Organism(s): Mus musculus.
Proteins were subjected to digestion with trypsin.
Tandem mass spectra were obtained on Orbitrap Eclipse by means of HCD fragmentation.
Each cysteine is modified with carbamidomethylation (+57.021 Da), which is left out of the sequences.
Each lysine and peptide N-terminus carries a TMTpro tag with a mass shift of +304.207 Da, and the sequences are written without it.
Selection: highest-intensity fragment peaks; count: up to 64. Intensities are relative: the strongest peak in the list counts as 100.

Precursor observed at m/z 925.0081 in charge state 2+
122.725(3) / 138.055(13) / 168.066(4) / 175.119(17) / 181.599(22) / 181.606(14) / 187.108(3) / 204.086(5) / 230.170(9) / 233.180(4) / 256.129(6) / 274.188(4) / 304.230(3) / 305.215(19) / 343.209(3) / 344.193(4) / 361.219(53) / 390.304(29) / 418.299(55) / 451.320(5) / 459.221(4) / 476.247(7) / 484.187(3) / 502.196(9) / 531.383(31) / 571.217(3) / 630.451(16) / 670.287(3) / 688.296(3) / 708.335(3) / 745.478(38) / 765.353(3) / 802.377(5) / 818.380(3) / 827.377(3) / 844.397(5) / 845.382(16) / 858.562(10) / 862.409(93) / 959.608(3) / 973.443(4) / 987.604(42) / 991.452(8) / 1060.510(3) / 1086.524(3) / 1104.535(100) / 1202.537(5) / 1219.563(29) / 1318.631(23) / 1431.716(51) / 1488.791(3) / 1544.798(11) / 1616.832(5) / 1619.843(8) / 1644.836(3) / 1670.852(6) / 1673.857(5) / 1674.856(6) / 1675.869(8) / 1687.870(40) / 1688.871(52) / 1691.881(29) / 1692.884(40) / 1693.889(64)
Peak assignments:
m/z 175.119: y1 +R
m/z 274.188: y2 +V
m/z 361.219: y3 +S
m/z 476.247: y4 +D
m/z 708.335: y6 +TM
m/z 765.353: y7 +G
m/z 862.409: y8 +P
m/z 991.452: y9 +E
m/z 1104.535: y10 +L
m/z 1219.563: y11 +D
m/z 1318.631: y12 +V
m/z 1431.716: y13 +L
m/z 418.299: b1 +I
m/z 531.383: b2 +L
m/z 630.451: b3 +V
m/z 745.478: b4 +D
m/z 858.562: b5 +L
m/z 987.604: b6 +E
m/z 1488.791: b11
m/z 343.209: y3-H2O
m/z 344.193: y3-NH3
m/z 459.221: y4-NH3
m/z 844.397: y8-H2O
m/z 845.382: y8-NH3
m/z 973.443: y9-H2O
m/z 1086.524: y10-H2O
m/z 1202.537: y11-NH3
m/z 390.304: a1
m/z 959.608: a6
m/z 187.108: int SV
m/z 256.129: int PGT
m/z 502.196: int PGTMD
m/z 305.215: cleaved tag
Candidate: ILVDLEPGTMDSVR
Confidence: very high, 99%
Formula: C74[13C]7H138N18[15N]2O26S
Monoisotopic mass: 1847.9987 Da
Mass error: +1.6 ppm
Bonds covered: 12 of 13
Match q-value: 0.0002
Measured neutral mass: 1848.002 Da
Cleavage: one end was not made by the enzyme
Stretches of unproven order: T9-M10